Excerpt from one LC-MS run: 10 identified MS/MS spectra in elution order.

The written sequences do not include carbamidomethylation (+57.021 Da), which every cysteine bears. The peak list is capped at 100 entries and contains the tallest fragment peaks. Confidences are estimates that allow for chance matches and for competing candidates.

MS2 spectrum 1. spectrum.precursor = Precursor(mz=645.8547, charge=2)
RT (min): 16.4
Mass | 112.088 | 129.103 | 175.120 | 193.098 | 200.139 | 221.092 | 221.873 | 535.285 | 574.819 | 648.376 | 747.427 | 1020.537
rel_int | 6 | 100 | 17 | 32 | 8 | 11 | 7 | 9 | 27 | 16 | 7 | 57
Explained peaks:
175.120 → y1
535.285 → y5
648.376 → y6
1020.537 → y10
574.819 → y11²⁺
200.139 → internal AK
112.088 → R-NH3 immonium
Peptide matches:
- AAKGDTVLATSTR: 0.99

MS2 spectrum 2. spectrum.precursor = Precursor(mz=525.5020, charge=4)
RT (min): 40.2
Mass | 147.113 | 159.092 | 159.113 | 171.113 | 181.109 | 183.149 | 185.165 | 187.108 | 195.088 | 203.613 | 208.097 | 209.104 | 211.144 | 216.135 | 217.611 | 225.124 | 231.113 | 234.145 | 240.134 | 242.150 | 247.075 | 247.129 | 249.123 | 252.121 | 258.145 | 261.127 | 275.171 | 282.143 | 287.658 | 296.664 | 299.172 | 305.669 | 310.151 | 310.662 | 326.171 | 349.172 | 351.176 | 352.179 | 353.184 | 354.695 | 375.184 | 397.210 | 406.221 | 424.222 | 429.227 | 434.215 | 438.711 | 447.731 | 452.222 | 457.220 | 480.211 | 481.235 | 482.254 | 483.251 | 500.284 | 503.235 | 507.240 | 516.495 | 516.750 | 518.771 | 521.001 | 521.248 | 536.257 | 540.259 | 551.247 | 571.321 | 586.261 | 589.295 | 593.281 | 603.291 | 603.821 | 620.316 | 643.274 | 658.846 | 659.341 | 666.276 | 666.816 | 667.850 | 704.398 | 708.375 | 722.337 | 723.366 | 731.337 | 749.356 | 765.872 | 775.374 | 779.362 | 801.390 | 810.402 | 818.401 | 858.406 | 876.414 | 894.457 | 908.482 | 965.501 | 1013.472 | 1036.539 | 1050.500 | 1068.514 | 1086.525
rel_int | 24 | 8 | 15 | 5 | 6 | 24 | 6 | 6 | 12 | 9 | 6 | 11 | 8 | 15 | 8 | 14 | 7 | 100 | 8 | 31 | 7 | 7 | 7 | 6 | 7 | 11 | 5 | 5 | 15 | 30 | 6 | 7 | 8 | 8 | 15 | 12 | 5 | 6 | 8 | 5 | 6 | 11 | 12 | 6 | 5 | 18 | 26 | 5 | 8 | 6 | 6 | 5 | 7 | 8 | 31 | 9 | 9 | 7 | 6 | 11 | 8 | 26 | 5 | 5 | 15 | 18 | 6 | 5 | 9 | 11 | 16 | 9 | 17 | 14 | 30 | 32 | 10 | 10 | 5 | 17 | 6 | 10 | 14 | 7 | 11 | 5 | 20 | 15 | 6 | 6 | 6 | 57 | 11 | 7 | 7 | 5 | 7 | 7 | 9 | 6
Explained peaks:
147.113 → y1
234.145 → y2
349.172 → y3
480.211 → y4
551.247 → y5
666.276 → y6
779.362 → y7
876.414 → y8
438.711 → y8²⁺
1013.472 → y9
507.240 → y9²⁺
593.281 → y11²⁺
666.816 → y12²⁺
731.337 → y13²⁺
258.145 → b2
452.222 → b4
1086.525 → b10
810.402 → b15²⁺
216.135 → y2-H2O
858.406 → y8-H2O
722.337 → y13-H2O²⁺
240.134 → b2-H2O
434.215 → b4-H2O
217.611 → b4-H2O²⁺
261.127 → b5-H2O²⁺
620.316 → b6-H2O
310.662 → b6-H2O²⁺
749.356 → b7-H2O
375.184 → b7-H2O²⁺
1068.514 → b10-H2O
603.291 → b11-H2O²⁺
765.872 → b14-H2O²⁺
801.390 → b15-H2O²⁺
521.001 → parent-H2O⁴⁺
521.248 → parent-NH3⁴⁺
159.113 → internal SV-CO
181.109 → internal AH-CO
183.149 → internal PL-CO
187.108 → internal SV
195.088 → internal GH
209.104 → internal AH
211.144 → internal PL
231.113 → internal FT-H2O
247.075 → internal MD
249.123 → internal FT
310.151 → internal TAH
326.171 → internal PLD
397.210 → internal PLDA
457.220 → internal FTAH
643.274 → internal PLDAMD
Peptide matches:
- EKGHSVEFTAHPLDAMDSK: 0.99

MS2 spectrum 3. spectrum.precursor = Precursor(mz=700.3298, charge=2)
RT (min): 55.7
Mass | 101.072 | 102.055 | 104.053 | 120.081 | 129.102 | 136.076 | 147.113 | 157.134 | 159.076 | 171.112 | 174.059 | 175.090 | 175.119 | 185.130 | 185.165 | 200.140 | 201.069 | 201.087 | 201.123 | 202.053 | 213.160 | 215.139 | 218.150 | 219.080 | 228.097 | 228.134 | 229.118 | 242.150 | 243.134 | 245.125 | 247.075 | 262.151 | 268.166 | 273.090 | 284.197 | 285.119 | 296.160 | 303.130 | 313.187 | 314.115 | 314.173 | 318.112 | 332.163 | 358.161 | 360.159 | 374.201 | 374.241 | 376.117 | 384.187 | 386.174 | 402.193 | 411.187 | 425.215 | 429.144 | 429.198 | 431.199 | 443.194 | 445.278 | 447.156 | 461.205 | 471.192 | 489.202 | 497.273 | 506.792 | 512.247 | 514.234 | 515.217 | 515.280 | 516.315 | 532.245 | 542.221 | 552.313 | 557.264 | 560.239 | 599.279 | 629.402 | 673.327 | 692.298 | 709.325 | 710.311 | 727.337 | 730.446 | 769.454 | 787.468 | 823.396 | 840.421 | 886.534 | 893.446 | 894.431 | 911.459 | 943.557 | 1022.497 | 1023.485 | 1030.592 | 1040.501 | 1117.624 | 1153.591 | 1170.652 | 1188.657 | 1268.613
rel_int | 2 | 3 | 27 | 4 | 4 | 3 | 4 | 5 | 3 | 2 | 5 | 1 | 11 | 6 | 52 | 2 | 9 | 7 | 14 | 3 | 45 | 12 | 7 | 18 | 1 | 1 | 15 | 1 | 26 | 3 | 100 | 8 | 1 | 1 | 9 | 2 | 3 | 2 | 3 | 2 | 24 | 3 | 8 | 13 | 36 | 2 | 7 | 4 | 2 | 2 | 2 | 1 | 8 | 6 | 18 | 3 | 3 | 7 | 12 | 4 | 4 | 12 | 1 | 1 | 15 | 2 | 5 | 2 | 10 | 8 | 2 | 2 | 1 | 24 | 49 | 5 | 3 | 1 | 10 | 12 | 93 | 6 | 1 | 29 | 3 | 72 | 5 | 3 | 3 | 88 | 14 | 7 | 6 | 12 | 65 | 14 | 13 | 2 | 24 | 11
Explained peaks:
175.119 → y1
262.151 → y2
425.215 → y3
512.247 → y4
599.279 → y5
727.337 → y6
840.421 → y7
911.459 → y8
1040.501 → y9
1153.591 → y10
1268.613 → y11
247.075 → b2
360.159 → b3
489.202 → b4
560.239 → b5
673.327 → b6
245.125 → y2-NH3
709.325 → y6-H2O
710.311 → y6-NH3
823.396 → y7-NH3
893.446 → y8-H2O
894.431 → y8-NH3
1022.497 → y9-H2O
471.192 → b4-H2O
219.080 → a2
332.163 → a3
461.205 → a4
532.245 → a5
157.134 → internal AI-CO
185.130 → internal AI
201.087 → internal EA
201.123 → internal DI-CO
215.139 → internal IE-CO
229.118 → internal DI
242.150 → internal IQ
243.134 → internal IE
285.119 → internal QSS-H2O
296.160 → internal IEA-H2O
303.130 → internal QSS
313.187 → internal AIQ
314.173 → internal IEA
358.161 → internal DIE
429.198 → internal DIEA
101.072 → Q immonium
102.055 → E immonium
104.053 → M immonium
136.076 → Y immonium
Peptide matches:
- MDIEAIQSSYSR: 0.99
Another precursor seems to contribute: LVASSGVGTIAAGVAK, 2+, precursor 700.91. Ions: y1 147.113, b2 213.160, y2 218.150, b3 284.197, y4 374.241, y5 445.278, b6 515.280, y6 516.315, y7 629.402, y8 730.446, y9 787.468, y10 886.534, y11 943.557, y12 1030.592, y13 1117.624, y14 1188.657

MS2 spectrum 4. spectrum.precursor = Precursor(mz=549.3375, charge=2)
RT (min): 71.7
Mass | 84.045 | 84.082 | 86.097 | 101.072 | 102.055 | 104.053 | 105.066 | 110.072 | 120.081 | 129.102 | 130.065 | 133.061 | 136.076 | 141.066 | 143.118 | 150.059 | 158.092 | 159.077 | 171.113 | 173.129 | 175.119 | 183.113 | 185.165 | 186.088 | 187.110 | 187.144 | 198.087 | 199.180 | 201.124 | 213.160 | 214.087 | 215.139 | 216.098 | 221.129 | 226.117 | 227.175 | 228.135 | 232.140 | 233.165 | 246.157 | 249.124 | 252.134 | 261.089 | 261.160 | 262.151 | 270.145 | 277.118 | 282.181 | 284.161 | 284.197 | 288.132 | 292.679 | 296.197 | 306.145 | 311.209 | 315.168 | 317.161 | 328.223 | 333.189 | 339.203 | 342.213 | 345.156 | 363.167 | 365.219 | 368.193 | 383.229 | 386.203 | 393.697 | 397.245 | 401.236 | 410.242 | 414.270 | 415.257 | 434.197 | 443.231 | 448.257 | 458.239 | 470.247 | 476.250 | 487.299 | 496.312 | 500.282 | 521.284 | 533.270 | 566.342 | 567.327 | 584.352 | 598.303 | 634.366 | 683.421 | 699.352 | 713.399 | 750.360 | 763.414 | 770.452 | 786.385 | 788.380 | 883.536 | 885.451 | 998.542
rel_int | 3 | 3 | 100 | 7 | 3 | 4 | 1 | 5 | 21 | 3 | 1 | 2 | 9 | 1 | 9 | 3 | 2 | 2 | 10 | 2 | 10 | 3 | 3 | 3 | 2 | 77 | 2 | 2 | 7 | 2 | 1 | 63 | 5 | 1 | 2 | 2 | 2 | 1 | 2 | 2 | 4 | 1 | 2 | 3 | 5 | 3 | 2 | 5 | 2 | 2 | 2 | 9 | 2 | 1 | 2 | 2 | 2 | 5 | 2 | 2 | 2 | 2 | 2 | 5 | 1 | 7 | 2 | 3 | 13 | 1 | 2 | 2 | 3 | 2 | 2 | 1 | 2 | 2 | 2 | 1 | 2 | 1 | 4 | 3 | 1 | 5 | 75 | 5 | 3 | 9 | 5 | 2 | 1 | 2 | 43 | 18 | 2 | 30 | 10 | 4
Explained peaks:
175.119 → y1
246.157 → y2
487.299 → y5
584.352 → y6
292.679 → y6²⁺
683.421 → y7
342.213 → y7²⁺
770.452 → y8
883.536 → y9
215.139 → b2
328.223 → b3
415.257 → b4
158.092 → y1-NH3
567.327 → y6-NH3
397.245 → b4-H2O
496.312 → b5-H2O
187.144 → a2
173.129 → internal IS-CO
183.113 → internal IS-H2O
199.180 → internal LI-CO
201.124 → internal IS
226.117 → internal PAG
227.175 → internal LI
284.161 → internal SVP
339.203 → internal PAGL
410.242 → internal PAGLA
86.097 → L/I immonium
Peptide matches:
- TLISVPAGLAR: 0.95
Another precursor seems to contribute: LGLGGTFLVSTGAHTGR, 3+, precursor 548.63. Ions: b2 171.113, y2 232.140, b3 284.197, y3 333.189, y4 470.247, y6 598.303, y7 699.352, y8 786.385, y9 885.451, y10 998.542

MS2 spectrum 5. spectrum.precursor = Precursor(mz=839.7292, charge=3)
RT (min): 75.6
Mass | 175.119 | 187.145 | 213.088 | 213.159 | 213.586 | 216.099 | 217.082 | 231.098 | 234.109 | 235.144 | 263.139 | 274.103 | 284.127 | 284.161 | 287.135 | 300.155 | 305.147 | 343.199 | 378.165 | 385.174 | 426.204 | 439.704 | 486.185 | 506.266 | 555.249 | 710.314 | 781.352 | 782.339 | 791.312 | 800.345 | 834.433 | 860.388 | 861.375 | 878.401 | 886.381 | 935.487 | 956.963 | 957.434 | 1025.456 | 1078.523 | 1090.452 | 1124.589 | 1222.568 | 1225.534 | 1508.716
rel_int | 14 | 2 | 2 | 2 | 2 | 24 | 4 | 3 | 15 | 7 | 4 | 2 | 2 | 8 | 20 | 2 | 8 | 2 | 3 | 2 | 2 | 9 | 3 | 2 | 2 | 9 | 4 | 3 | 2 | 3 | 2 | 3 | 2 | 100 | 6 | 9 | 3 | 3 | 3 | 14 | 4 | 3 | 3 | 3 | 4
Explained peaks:
175.119 → y1
710.314 → y6
781.352 → y7
878.401 → y8
439.704 → y8²⁺
1078.523 → y10
216.099 → b2
287.135 → b3
800.345 → b8
1025.456 → b11
1225.534 → b13
860.388 → y8-H2O
861.375 → y8-NH3
782.339 → b8-H2O
213.088 → internal ET-H2O
217.082 → internal SE
231.098 → internal ET
274.103 → internal GSE
284.127 → internal EGP
385.174 → internal PSAE
Peptide matches:
- SQAPSAEEGPAAETLSIPAGSEFDR: 0.90

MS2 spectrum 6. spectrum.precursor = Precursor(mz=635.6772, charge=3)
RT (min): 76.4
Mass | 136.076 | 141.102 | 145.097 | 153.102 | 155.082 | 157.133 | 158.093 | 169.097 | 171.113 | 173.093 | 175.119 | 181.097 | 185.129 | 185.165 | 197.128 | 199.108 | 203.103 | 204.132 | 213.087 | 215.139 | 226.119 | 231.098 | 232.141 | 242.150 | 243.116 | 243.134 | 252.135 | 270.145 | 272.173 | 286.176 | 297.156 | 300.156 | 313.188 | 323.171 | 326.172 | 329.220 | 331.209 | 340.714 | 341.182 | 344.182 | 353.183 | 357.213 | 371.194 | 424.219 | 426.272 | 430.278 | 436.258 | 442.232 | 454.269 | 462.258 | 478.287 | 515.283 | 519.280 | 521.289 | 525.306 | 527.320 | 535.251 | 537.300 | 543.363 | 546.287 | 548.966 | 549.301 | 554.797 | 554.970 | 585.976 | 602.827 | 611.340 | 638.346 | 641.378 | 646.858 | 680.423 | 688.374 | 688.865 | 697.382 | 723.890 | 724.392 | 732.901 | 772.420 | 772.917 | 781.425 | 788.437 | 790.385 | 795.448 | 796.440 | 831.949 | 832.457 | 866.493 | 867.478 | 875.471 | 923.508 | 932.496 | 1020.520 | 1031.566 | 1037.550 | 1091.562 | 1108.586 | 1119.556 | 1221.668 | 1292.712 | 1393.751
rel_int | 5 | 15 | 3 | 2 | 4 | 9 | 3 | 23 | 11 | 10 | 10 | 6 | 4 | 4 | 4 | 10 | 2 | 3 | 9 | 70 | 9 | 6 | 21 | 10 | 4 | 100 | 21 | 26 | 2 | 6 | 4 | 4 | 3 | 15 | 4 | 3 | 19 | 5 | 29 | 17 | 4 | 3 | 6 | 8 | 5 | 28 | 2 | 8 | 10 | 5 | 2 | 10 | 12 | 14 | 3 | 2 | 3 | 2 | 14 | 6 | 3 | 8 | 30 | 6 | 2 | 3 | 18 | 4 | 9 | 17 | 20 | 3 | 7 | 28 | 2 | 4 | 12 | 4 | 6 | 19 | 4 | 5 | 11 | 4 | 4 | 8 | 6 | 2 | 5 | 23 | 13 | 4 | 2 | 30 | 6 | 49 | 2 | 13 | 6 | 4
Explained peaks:
175.119 → y1
232.141 → y2
331.209 → y3
430.278 → y4
543.363 → y5
680.423 → y6
340.714 → y6²⁺
795.448 → y7
866.493 → y8
923.508 → y9
462.258 → y9²⁺
1037.550 → y10
519.280 → y10²⁺
1108.586 → y11
554.797 → y11²⁺
1221.668 → y12
611.340 → y12²⁺
1292.712 → y13
646.858 → y13²⁺
1393.751 → y14
697.382 → y14²⁺
732.901 → y15²⁺
781.425 → y16²⁺
521.289 → y16³⁺
831.949 → y17²⁺
554.970 → y17³⁺
243.134 → b2
344.182 → b3
158.093 → y1-NH3
1020.520 → y10-NH3
1091.562 → y11-NH3
546.287 → y11-NH3²⁺
602.827 → y12-NH3²⁺
638.346 → y13-NH3²⁺
688.374 → y14-H2O²⁺
688.865 → y14-NH3²⁺
723.890 → y15-H2O²⁺
724.392 → y15-NH3²⁺
772.420 → y16-H2O²⁺
772.917 → y16-NH3²⁺
326.172 → b3-H2O
215.139 → a2
141.102 → internal PA-CO
145.097 → internal AT-CO
155.082 → internal AT-H2O
157.133 → internal AI-CO
169.097 → internal PA
171.113 → internal TP-CO
173.093 → internal AT
181.097 → internal TP-H2O
185.129 → internal AI
199.108 → internal TP
203.103 → internal ET-CO
213.087 → internal ET-H2O
231.098 → internal ET
252.135 → internal TPA-H2O
270.145 → internal TPA
286.176 → internal TAI
341.182 → internal PATA
357.213 → internal ATAI
371.194 → internal TPAT
454.269 → internal PATAI
525.306 → internal PATAIA
Peptide matches:
- IETPATAIANGADHIVVGR: 0.90

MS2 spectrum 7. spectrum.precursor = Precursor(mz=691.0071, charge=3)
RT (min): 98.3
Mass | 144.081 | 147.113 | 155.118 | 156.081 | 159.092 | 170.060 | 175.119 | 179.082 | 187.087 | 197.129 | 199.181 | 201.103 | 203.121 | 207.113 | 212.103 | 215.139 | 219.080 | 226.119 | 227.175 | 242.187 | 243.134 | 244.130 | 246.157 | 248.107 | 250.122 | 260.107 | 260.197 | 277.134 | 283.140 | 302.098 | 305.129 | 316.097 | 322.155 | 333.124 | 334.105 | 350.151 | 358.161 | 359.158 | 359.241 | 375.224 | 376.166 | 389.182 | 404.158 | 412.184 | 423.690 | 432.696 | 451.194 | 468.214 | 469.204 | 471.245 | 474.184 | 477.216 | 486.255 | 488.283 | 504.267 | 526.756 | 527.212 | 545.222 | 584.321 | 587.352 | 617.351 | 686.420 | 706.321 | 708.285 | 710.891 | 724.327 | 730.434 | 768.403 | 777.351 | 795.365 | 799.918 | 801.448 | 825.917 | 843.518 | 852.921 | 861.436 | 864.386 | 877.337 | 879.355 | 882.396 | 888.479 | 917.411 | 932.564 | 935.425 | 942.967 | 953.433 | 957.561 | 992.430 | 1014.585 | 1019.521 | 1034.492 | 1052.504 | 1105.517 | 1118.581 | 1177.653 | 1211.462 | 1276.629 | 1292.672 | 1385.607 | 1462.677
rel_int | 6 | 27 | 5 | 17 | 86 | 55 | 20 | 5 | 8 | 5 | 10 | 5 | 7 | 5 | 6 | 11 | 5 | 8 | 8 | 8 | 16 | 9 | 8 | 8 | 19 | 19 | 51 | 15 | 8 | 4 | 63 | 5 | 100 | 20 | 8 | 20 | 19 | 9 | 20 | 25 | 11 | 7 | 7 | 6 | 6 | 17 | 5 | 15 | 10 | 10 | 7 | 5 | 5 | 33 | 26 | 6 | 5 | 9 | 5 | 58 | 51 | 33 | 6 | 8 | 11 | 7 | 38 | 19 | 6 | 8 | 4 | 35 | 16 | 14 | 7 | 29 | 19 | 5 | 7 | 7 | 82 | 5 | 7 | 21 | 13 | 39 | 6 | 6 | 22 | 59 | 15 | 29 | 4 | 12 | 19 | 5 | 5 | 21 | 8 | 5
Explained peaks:
175.119 → y1
246.157 → y2
359.241 → y3
488.283 → y4
587.352 → y5
686.420 → y6
801.448 → y7
888.479 → y8
1019.521 → y9
1118.581 → y10
212.103 → b3
283.140 → b4
469.204 → b6
724.327 → b9
795.365 → b10
882.396 → b11
953.433 → b12
1052.504 → b13
1385.607 → b16
322.155 → b5-H2O
451.194 → b6-H2O
706.321 → b9-H2O
777.351 → b10-H2O
864.386 → b11-H2O
935.425 → b12-H2O
1034.492 → b13-H2O
226.119 → internal PGA
316.097 → internal MSD-H2O
334.105 → internal MSD
412.184 → internal PGAGE
Peptide matches:
- GPGAGEGPTASAVMSDVVEIAR: 0.99

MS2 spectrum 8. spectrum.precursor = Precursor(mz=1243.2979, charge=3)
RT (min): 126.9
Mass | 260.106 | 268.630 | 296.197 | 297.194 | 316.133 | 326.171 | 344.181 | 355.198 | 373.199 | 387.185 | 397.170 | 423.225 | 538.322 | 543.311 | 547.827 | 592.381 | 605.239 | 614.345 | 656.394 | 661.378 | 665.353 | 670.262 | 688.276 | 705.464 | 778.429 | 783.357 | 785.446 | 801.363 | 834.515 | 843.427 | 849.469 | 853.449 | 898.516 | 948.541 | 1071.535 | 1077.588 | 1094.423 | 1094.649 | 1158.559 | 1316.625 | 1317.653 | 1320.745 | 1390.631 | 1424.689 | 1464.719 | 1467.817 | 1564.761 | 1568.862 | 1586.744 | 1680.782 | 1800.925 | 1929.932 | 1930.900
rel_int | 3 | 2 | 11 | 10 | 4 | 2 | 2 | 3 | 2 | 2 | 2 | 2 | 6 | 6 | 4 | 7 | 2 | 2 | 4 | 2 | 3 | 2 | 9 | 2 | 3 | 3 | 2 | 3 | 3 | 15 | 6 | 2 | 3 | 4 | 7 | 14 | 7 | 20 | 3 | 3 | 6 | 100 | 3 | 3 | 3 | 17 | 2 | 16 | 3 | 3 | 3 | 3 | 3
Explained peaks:
543.311 → y5
656.394 → y6
785.446 → y7
898.516 → y8
1094.649 → y10
547.827 → y10²⁺
1320.745 → y12
1467.817 → y13
1568.862 → y14
1800.925 → y16
605.239 → b6
1094.423 → b10
1390.631 → b13
1586.744 → b15
355.198 → y3-H2O
688.276 → b7-H2O
801.363 → b8-H2O
296.197 → internal PVV
297.194 → internal PAK
326.171 → internal EPV
344.181 → internal LET
387.185 → internal GDTL
423.225 → internal PEPV
538.322 → internal PVVLE
592.381 → internal PAKPVV
665.353 → internal PEPVIE
Peptide matches:
- ETTTGDTLCDPAKPVVLETMTFPEPVIEIAVEPK: 0.90

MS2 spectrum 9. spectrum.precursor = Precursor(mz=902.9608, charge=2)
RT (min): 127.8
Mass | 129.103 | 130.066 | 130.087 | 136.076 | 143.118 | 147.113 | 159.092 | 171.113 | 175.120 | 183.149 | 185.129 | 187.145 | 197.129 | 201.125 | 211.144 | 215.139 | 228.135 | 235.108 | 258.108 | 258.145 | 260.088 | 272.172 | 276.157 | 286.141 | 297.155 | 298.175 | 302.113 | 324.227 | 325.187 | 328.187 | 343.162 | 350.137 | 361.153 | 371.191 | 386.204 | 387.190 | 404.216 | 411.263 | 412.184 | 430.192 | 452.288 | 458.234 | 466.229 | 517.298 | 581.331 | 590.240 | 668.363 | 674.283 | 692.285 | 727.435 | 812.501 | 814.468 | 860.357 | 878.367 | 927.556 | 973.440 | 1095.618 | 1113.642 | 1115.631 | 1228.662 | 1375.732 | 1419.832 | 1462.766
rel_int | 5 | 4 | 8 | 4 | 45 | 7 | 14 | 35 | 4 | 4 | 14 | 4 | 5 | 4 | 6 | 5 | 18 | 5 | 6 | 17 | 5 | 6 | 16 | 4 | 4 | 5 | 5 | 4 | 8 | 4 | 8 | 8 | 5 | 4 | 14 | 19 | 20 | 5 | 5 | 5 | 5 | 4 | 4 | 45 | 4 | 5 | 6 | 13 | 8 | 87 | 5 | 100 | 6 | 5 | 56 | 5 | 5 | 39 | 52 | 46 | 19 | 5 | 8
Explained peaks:
147.113 → y1
276.157 → y2
404.216 → y3
517.298 → y4
727.435 → y6
814.468 → y7
927.556 → y8
1113.642 → y9
1228.662 → y10
1375.732 → y11
1462.766 → y12
171.113 → b2
228.135 → b3
343.162 → b4
430.192 → b5
692.285 → b7
878.367 → b8
129.103 → y1-H2O
130.087 → y1-NH3
258.145 → y2-H2O
386.204 → y3-H2O
387.190 → y3-NH3
1095.618 → y9-H2O
412.184 → b5-H2O
674.283 → b7-H2O
860.357 → b8-H2O
973.440 → b9-H2O
143.118 → a2
183.149 → internal PI-CO
201.125 → internal LS
211.144 → internal PI
235.108 → internal SF
258.108 → internal QE
260.088 → internal GDS
286.141 → internal LGD
298.175 → internal LSP
302.113 → internal DW
324.227 → internal PIL
350.137 → internal DSF
371.191 → internal LQE
411.263 → internal LSPI
452.288 → internal PILQ
581.331 → internal PILQE
159.092 → W immonium
Peptide matches:
- GLGDSFDWLSPILQEK: 0.99

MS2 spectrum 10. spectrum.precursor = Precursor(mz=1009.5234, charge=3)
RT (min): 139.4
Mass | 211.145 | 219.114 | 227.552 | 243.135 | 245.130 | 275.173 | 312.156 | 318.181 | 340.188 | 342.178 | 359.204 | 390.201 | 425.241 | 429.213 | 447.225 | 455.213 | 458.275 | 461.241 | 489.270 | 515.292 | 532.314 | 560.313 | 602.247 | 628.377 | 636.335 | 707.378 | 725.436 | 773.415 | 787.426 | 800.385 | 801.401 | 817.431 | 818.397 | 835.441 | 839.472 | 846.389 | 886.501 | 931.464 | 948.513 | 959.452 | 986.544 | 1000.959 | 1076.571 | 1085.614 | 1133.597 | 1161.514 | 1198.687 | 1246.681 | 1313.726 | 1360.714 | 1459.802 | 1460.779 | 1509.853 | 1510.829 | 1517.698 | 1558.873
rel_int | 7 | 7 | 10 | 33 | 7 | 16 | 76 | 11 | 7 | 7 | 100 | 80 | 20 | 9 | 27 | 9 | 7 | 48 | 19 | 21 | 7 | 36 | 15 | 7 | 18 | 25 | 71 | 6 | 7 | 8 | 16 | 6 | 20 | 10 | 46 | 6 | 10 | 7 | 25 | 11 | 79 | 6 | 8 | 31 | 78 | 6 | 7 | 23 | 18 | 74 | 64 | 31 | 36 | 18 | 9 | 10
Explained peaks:
359.204 → y3
458.275 → y4
515.292 → y5
628.377 → y6
725.436 → y7
839.472 → y8
986.544 → y9
1085.614 → y10
1198.687 → y11
1313.726 → y12
1509.853 → y14
800.385 → b7
1517.698 → b14
342.178 → y3-NH3
312.156 → internal PVD
340.188 → internal PIE
425.241 → internal PVDL
455.213 → internal PIED
602.247 → internal PIEDM(+15.99)
Peptide matches:
- VVPIEDM(+15.99)PFLSDGTPVDLVFNPLGVPSR: 0.90
Another precursor seems to contribute: LEFAVVNLGQLQAFVDAGK, 2+, precursor 1010.05. Ions: b2 243.135, y3 275.173, b3 390.201, b4 461.241, y5 489.270, b5 560.313, y6 636.335, y7 707.378, b7 773.415, b8 886.501, y9 948.513, y10 1076.571, y11 1133.597, y12 1246.681, y13 1360.714

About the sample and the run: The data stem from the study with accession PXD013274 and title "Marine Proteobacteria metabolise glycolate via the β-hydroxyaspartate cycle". Derived from Paracoccus denitrificans PD1222. The study asks how marine Proteobacteria assimilate glyoxylate derived from glycolate, and proposes the β-hydroxyaspartate cycle. The proteome of Paracoccus denitrificans grown on glycolate was compared with growth on succinate, with four replicate cultures per carbon source. Conditions of this sample: strain: PD1222; material: cells; time: mid-exponential phase; extract: SDS lysate, tryptic peptides (SP3). Protease: trypsin. Recorded on Q Exactive.